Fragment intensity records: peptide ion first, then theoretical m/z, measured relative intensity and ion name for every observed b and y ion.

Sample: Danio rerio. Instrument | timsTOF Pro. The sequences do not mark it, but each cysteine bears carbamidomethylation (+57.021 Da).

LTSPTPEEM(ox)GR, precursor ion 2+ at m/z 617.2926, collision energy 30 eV
215.139	368	b2
379.176	221	y3
399.224	231	b4
500.271	558	b5
508.218	410	y4
637.261	536	y5
726.367	231	b7
734.314	999	y6
835.361	368	y7
932.414	347	y8
1002.445	116	b9
1019.446	463	y9
1120.494	210	y10

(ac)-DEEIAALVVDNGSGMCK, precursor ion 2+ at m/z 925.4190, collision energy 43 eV
287.087	196	b2
307.143	148	y2
416.130	999	b3
438.184	95	y3
495.205	116	y4
529.214	719	b4
582.237	149	y5
600.251	930	b5
639.259	123	y6
671.288	760	b6
753.302	103	y7
784.372	373	b7
868.329	300	y8
883.441	189	b8
967.397	326	y9
982.509	18	b9
1066.466	174	y10
1179.550	66	y11
1250.587	29	y12
1321.624	36	y13
1434.708	30	y14

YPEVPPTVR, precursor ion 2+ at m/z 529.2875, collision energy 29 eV
261.123	200	b2
274.187	254	y2
390.166	200	b3
472.288	799	y4
489.234	69	b4
569.341	999	y5
668.409	177	y6
683.340	100	b6
797.452	307	y7
894.504	146	y8

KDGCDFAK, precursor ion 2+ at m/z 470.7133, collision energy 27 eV
218.150	207	y2
244.129	522	b2
365.218	300	y3
461.181	323	b4
480.245	507	y4
576.208	553	b5
640.276	77	y5
697.297	815	y6
723.277	123	b6
794.314	307	b7
812.324	999	y7

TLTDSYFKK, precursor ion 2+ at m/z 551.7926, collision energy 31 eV
215.139	201	b2
275.208	330	y2
316.187	454	b3
422.276	520	y3
431.214	45	b4
518.246	83	b5
585.340	295	y4
672.372	618	y5
681.309	31	b6
787.398	201	y6
828.377	264	b7
888.446	999	y7
1001.530	69	y8

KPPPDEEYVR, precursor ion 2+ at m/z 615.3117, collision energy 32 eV
437.251	628	y3
535.287	157	b5
566.293	300	y4
695.336	371	y5
810.363	542	y6
907.416	999	y7
1004.468	442	y8
1101.521	157	y9

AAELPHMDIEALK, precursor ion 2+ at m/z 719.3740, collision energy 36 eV
260.197	703	y2
272.124	574	b3
385.208	647	b4
460.277	925	y4
482.261	796	b5
688.388	999	y6
750.360	740	b7
819.428	888	y7
865.387	592	b8
956.487	462	y8
1053.540	629	y9
1107.514	980	b10
1166.624	185	y10
1178.551	962	b11

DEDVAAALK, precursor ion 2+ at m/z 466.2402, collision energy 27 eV
245.077	310	b2
260.197	556	y2
331.234	337	y3
360.104	999	b3
402.271	401	y4
459.172	48	b4
473.308	128	y5
530.209	342	b5
572.377	278	y6
601.246	144	b6
687.404	337	y7

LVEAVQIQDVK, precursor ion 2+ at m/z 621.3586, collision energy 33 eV
213.160	307	b2
342.202	999	b3
361.208	307	y3
413.239	522	b4
489.267	507	y4
512.308	768	b5
602.351	615	y5
730.409	615	y6
753.451	353	b7
829.478	799	y7
900.515	338	y8
1029.557	815	y9

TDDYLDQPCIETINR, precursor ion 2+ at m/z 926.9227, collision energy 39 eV
217.082	330	b2
289.162	694	y2
332.109	999	b3
402.246	314	y3
495.172	215	b4
503.294	636	y4
608.256	553	b5
632.336	405	y5
723.283	438	b6
745.420	289	y6
851.342	74	b7
905.451	314	y7
948.395	462	b8
1002.504	91	y8
1108.425	74	b9
1130.562	248	y9
1221.509	173	b10
1245.589	206	y10
1358.673	173	y11